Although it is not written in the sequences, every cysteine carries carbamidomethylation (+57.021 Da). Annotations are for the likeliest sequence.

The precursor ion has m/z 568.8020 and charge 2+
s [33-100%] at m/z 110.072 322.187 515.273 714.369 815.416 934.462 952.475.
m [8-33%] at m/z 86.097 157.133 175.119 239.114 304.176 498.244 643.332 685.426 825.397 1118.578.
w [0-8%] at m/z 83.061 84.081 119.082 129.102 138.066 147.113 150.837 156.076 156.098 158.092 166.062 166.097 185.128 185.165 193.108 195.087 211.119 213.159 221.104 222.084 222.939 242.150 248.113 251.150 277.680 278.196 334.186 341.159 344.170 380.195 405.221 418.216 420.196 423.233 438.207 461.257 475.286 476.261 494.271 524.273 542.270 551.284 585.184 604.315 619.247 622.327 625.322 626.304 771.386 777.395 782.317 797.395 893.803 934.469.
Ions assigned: 175.119 is y1+, 418.216 is y3+, 515.273 is y4+, 643.332 is y5+, 714.369 is y6+, 815.416 is y7+, 952.475 is y8+, 185.128 is b2+, 322.187 is b3+, 423.233 is b4+, 494.271 is b5+, 622.327 is b6+, 158.092 is y1-NH3+, 344.170 is y2-NH3+, 498.244 is y4-NH3+, 626.304 is y5-NH3+, 797.395 is y7-H2O+, 934.462 is y8-H2O+, 524.273 is y9-H2O++, 304.176 is b3-H2O+, 405.221 is b4-H2O+, 476.261 is b5-H2O+, 604.315 is b6-H2O+, 380.195 is b8-NH3++, 157.133 is a2+, 211.119 is internal HT-CO, 221.104 is internal HT-H2O, 239.114 is internal HT, 251.150 is internal IH, 341.159 is internal PGW, 438.207 is internal HTAQ, 86.097 is immonium L/I, 110.072 is immonium H
Top hit: AIHTAQPGWR - firm, 99%
Calculated mass: 1135.5887 Da | Bonds covered: 7 of 9 | Measured neutral mass: 1135.589 Da

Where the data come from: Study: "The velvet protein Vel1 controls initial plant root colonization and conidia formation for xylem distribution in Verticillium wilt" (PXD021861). Sample source (organism): Verticillium dahliae JR2. Conditions of this sample: strain: JR2; material: mycelium; medium: potato dextrose medium; time: 72 h growth; extract: GFP-Trap affinity pull-down. The protease used was trypsin. Instrument used: Q Exactive HF. Fragment peaks have been charge-reduced to 1+ wherever their charge could be determined.